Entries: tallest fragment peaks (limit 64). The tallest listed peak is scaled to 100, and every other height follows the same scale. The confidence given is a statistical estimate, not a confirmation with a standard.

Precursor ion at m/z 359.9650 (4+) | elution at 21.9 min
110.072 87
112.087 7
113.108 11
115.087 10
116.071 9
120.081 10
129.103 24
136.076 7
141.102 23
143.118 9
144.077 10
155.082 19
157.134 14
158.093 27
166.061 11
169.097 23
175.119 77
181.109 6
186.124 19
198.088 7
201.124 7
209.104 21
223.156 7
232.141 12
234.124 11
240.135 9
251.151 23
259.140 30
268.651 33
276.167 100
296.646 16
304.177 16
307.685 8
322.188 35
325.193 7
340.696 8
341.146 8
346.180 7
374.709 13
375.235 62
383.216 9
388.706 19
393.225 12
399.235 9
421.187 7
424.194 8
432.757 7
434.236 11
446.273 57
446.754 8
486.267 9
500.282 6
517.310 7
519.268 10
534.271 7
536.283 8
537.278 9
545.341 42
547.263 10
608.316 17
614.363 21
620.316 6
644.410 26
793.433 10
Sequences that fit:
#1 ALHASGAK(+57.02)VVAVTR, fairly confident
Modified residues: carbamidomethylation on K8
Chemical formula: C62H109N21O18
Precursor error: +3.4 ppm
Intensity explained: 62%
Cleavages seen: 10 of 13
Protein match: Carbonyl reductase [NADPH] 2 (Cbr2, P08074)
Protein positions: 26-39
Organism: Mus musculus
Fragment assignments: 175.12 -> y1; 276.17 -> y2; 375.24 -> y3; 446.27 -> y4; 545.34 -> y5; 644.41 -> y6; 322.19 -> b3; 393.23 -> b4; 537.28 -> b6; 608.32 -> b7; 793.43 -> b8; 446.75 -> b9++; 158.09 -> y1-NH3; 259.14 -> y2-NH3; 304.18 -> b3-H2O; 519.27 -> b6-H2O; 388.71 -> b8-NH3++; 157.13 -> a2; 181.11 -> int. HA-CO; 201.12 -> int. VT; 209.10 -> int. HA; 223.16 -> int. LH-CO; 251.15 -> int. LH; 110.07 -> Imm-H; 112.09 -> Imm-R-NH3

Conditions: Sample source (organism): Mus musculus. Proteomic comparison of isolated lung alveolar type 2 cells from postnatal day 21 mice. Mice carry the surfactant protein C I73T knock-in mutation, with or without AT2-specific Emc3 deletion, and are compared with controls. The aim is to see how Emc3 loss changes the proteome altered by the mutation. Sample details: strain: C57BL/6J; material: isolated lung alveolar type 2 cells; genotype: wild type (WT/CreERT). The digest was prepared with trypsin. Instrument: Q Exactive HF; fragmentation: HCD.